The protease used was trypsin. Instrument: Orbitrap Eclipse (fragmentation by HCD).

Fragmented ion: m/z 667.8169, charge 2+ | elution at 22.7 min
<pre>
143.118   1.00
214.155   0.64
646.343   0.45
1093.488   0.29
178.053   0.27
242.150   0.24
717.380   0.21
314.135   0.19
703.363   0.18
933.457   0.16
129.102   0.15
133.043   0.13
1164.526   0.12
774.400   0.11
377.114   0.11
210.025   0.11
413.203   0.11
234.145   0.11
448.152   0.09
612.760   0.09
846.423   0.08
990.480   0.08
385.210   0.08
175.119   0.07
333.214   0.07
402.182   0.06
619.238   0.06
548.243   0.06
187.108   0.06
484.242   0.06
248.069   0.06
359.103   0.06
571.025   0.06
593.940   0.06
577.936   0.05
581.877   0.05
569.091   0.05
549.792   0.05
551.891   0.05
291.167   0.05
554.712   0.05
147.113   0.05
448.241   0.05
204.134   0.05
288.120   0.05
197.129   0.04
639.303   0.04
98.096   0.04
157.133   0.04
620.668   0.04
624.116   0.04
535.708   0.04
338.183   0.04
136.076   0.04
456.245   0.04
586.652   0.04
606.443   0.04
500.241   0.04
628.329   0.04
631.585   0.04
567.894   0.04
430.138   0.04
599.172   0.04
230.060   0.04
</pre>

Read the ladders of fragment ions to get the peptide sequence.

With m/z 667.8169 and charge 2+, the precursor has a neutral mass of 1333.619 Da.

Start at 19.018 (water plus a proton) and follow the y series from the C-terminus:
y1 147.113: +128.095 = K
y2 234.145: +87.032 = S
y3 333.214: +99.069 = V
y4 448.241: +115.027 = D
y6 646.343: +198.102 = a mass that would fit P + T
y7 717.380: +71.037 = A
y8 846.423: +129.043 = E
y9 933.457: +87.034 = S
y10 1093.488: +160.031 = C(+57.02)
y11 1164.526: +71.038 = A
End of the y ladder to MH+: 170.10 = L/I with the terminal +57.02

b-ion series, N-terminus onward, starting at 1.007 (a proton):
b2 242.150: +241.143 = a mass that would fit L/I + Q
b3 402.182: +160.032 = C(+57.02)

Combined: [Carbamidomethyl]-LAC[Carbamidomethyl]SEA[198.102]DVSK. These steps give only the mass of each gap. Mass does not tell L from I, so L stands for either.

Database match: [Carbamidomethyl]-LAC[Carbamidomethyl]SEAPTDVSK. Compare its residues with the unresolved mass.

PT accounts for the 198.102 gap (calc. 198.100).
Total: 1333.618 Da calculated, 1333.619 Da from the precursor.

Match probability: 85%
Peak annotations:
143.12	a1
214.16	a2
646.34	y6
1093.49	y10
242.15	b2
717.38	y7
314.14	int PTD
933.46	y9
129.10	y1-H2O
133.04	imm. C(cam)
1164.53	y11
377.11	int C[Carbamidomethyl]SE
413.20	int PTDV
234.15	y2
448.15	int AC[Carbamidomethyl]SE
846.42	y8
333.21	y3
402.18	b3
187.11	int VS
248.07	int C[Carbamidomethyl]S
359.10	int C[Carbamidomethyl]SE-H2O
147.11	y1
448.24	y4
288.12	int SEA
500.24	int PTDVS
628.33	y6-H2O
230.06	int C[Carbamidomethyl]S-H2O